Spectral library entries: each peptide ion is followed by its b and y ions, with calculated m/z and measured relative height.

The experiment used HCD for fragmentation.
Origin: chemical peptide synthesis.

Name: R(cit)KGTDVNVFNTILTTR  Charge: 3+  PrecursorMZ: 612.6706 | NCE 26
[175.119, 6] (y_1)
[276.167, 7] (y_2)
[302.195, 2] (y_5^2)
[352.719, 2] (y_6^2)
[377.214, 34] (y_3)
[386.701, 57] (b_7^2)
[436.235, 60] (b_8^2)
[483.274, 6] (y_8^2)
[490.298, 100] (y_4)
[509.769, 21] (b_9^2)
[532.809, 2] (y_9^2)
[559.283, 5] (b_5)
[566.791, 21] (b_10^2)
[603.382, 51] (y_5)
[617.315, 32] (b_11^2)
[658.352, 9] (b_6)
[673.857, 13] (b_12^2)
[704.430, 54] (y_6)
[730.399, 3] (b_13^2)
[772.395, 56] (b_7)
[818.473, 85] (y_7)
[871.463, 38] (b_8)
[965.541, 67] (y_8)
[1018.532, 13] (b_9)
[1064.610, 7] (y_9)

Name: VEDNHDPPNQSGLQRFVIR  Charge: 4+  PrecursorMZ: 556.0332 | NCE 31
[175.119, 7] (y_1)
[229.118, 13] (b_2)
[288.203, 1] (y_2)
[344.145, 1] (b_3)
[355.641, 10] (b_6^2)
[404.167, 4] (b_7^2)
[409.753, 2] (y_6^2)
[472.269, 6] (y_12^3)
[494.806, 22] (y_8^2)
[504.620, 37] (y_13^3)
[509.715, 3] (b_9^2)
[534.340, 1] (y_4)
[538.322, 47] (y_9^2)
[573.744, 2] (b_10^2)
[588.648, 8] (y_15^3)
[595.247, 2] (b_5)
[602.352, 34] (y_10^2)
[626.662, 6] (y_16^3)
[659.373, 34] (y_11^2)
[665.005, 27] (y_17^3)
[707.899, 29] (y_12^2)
[708.019, 34] (y_18^3)
[710.274, 24] (b_6)
[756.426, 100] (y_13^2)
[807.327, 10] (b_7)
[813.939, 7] (y_14^2)
[882.469, 1] (y_15^2)
[1018.422, 4] (b_9)

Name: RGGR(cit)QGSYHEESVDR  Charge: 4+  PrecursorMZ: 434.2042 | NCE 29
[175.119, 29] (y_1)
[214.130, 5] (b_2)
[214.622, 4] (b_4^2)
[271.151, 23] (b_3)
[290.146, 20] (y_2)
[374.500, 2] (y_9^3)
[389.214, 13] (y_3)
[428.236, 70] (b_4)
[436.199, 73] (y_7^2)
[476.246, 29] (y_4)
[517.731, 25] (y_8^2)
[561.247, 30] (y_9^2)
[589.757, 100] (y_10^2)
[605.289, 30] (y_5)
[653.787, 1] (y_11^2)
[734.332, 58] (y_6)
[871.390, 19] (y_7)
[1034.454, 1] (y_8)

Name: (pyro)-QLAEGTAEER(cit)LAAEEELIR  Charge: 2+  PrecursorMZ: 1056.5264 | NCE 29
[175.119, 25] (y_1)
[288.203, 5] (y_2)
[425.203, 17] (b_4)
[530.330, 16] (y_4)
[583.272, 30] (b_6)
[654.309, 7] (b_7)
[659.372, 20] (y_5)
[783.352, 17] (b_8)
[788.415, 31] (y_6)
[859.452, 77] (y_7)
[930.489, 100] (y_8)
[1043.573, 60] (y_9)
[1200.658, 17] (y_10)
[1329.701, 21] (y_11)
[1458.743, 15] (y_12)
[1529.781, 16] (y_13)

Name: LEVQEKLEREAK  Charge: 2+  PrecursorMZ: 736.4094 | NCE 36
[147.113, 16] (y_1)
[218.150, 7] (y_2)
[243.134, 100] (b_2)
[342.202, 14] (b_3)
[470.261, 4] (b_4)
[503.294, 14] (y_4)
[565.812, 6] (y_9^2)
[599.304, 5] (b_5)
[615.346, 41] (y_10^2)
[632.336, 22] (y_5)
[679.867, 8] (y_11^2)
[727.398, 8] (b_6)
[745.420, 51] (y_6)
[840.483, 5] (b_7)
[873.515, 48] (y_7)
[1002.558, 52] (y_8)
[1130.616, 37] (y_9)
[1229.685, 17] (y_10)

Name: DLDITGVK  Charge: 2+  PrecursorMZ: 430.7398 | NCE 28
[147.113, 7] (y_1)
[229.118, 20] (b_2)
[246.181, 3] (y_2)
[303.203, 10] (y_3)
[344.145, 9] (b_3)
[404.250, 22] (y_4)
[517.334, 20] (y_5)
[632.361, 100] (y_6)
[745.445, 2] (y_7)

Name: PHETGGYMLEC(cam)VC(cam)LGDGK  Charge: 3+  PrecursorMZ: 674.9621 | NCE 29
[147.113, 3] (y_1)
[204.134, 18] (y_2)
[235.119, 8] (b_2)
[319.161, 7] (y_3)
[325.152, 3] (y_6^2)
[364.162, 6] (b_3)
[371.661, 3] (b_7^2)
[376.183, 34] (y_4)
[437.182, 11] (b_8^2)
[454.702, 11] (y_8^2)
[465.209, 2] (b_4)
[489.267, 23] (y_5)
[493.724, 7] (b_9^2)
[522.231, 2] (b_5)
[558.245, 12] (b_10^2)
[575.765, 3] (y_10^2)
[579.252, 12] (b_6)
[638.260, 6] (b_11^2)
[649.297, 61] (y_6)
[742.315, 68] (b_7)
[748.366, 37] (y_7)
[873.356, 100] (b_8)
[908.396, 68] (y_8)
[910.376, 9] (b_16^2)
[986.440, 25] (b_9)
[1037.439, 50] (y_9)
[1115.483, 17] (b_10)
[1150.523, 19] (y_10)
[1275.513, 3] (b_11)

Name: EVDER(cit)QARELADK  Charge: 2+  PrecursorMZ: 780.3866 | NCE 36
[147.113, 97] (y_1)
[229.118, 22] (b_2)
[262.140, 100] (y_2)
[333.177, 67] (y_3)
[344.145, 18] (b_3)
[446.261, 25] (y_4)
[465.754, 7] (y_8^2)
[473.188, 13] (b_4)
[544.296, 4] (y_9^2)
[575.304, 16] (y_5)
[608.818, 6] (y_10^2)
[666.331, 14] (y_11^2)
[731.405, 21] (y_6)
[802.442, 65] (y_7)
[930.500, 89] (y_8)
[1087.585, 6] (y_9)
[1114.512, 5] (b_9)
[1227.596, 22] (b_10)
[1298.634, 7] (b_11)
[1331.655, 12] (y_11)
[1413.661, 5] (b_12)

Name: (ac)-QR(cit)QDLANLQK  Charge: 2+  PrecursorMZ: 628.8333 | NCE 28
[147.113, 31] (y_1)
[275.171, 13] (y_2)
[328.162, 10] (b_2)
[388.255, 13] (y_3)
[502.298, 45] (y_4)
[543.799, 34] (y_9^2)
[573.336, 63] (y_5)
[686.420, 34] (y_6)
[801.446, 100] (y_7)
[929.505, 80] (y_8)

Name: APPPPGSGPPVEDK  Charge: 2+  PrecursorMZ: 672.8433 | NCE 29
[147.113, 2] (y_1)
[169.097, 32] (b_2)
[262.140, 5] (y_2)
[266.150, 10] (b_3)
[363.203, 3] (b_4)
[391.182, 2] (y_3)
[491.746, 8] (y_10^2)
[540.272, 40] (y_11^2)
[588.798, 100] (y_12^2)
[637.325, 48] (y_13^2)
[684.356, 2] (y_6)
[741.378, 2] (y_7)
[828.410, 2] (y_8)
[885.431, 3] (y_9)
[982.484, 19] (y_10)
[1079.537, 30] (y_11)
[1176.589, 65] (y_12)

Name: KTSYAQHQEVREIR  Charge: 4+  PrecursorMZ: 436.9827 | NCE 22
[175.119, 2] (y_1)
[230.150, 1] (b_2)
[288.203, 5] (y_2)
[336.711, 44] (y_5^2)
[356.197, 8] (y_8^3)
[398.883, 1] (y_9^3)
[401.233, 4] (y_6^2)
[408.704, 4] (b_7^2)
[422.562, 5] (y_10^3)
[465.262, 21] (y_7^2)
[472.733, 3] (b_8^2)
[476.916, 10] (y_11^3)
[480.245, 3] (b_4)
[486.576, 4] (b_12^3)
[505.927, 38] (y_12^3)
[533.791, 31] (y_8^2)
[537.254, 20] (b_9^2)
[539.609, 100] (y_13^3)
[551.282, 4] (b_5)
[597.821, 7] (y_9^2)
[633.339, 11] (y_10^2)
[679.341, 2] (b_6)
[714.871, 7] (y_11^2)
[758.387, 2] (y_12^2)

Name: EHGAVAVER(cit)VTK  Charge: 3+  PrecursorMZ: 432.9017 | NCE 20
[147.113, 8] (y_1)
[247.622, 1] (b_5^2)
[248.160, 12] (y_2)
[252.661, 1] (y_4^2)
[267.109, 3] (b_2)
[283.140, 9] (b_6^2)
[317.182, 6] (y_5^2)
[332.674, 7] (b_7^2)
[347.229, 11] (y_3)
[366.716, 20] (y_6^2)
[395.167, 8] (b_4)
[397.196, 4] (b_8^2)
[402.235, 4] (y_7^2)
[475.738, 3] (b_9^2)
[487.287, 6] (y_9^2)
[494.236, 30] (b_5)
[504.314, 16] (y_4)
[525.272, 1] (b_10^2)
[565.273, 100] (b_6)
[575.796, 2] (b_11^2)
[633.357, 65] (y_5)
[664.341, 18] (b_7)
[732.425, 20] (y_6)
[793.384, 5] (b_8)
[803.462, 4] (y_7)
[950.469, 1] (b_9)

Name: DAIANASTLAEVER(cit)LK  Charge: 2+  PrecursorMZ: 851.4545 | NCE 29
[147.113, 8] (y_1)
[187.071, 26] (b_2)
[260.197, 5] (y_2)
[300.155, 100] (b_3)
[371.193, 26] (b_4)
[417.282, 6] (y_3)
[546.325, 14] (y_4)
[556.273, 13] (b_6)
[645.393, 5] (y_5)
[774.436, 14] (y_6)
[845.473, 36] (y_7)
[958.557, 24] (y_8)
[1059.604, 28] (y_9)
[1146.636, 57] (y_10)
[1217.674, 22] (y_11)
[1331.717, 13] (y_12)
[1402.754, 15] (y_13)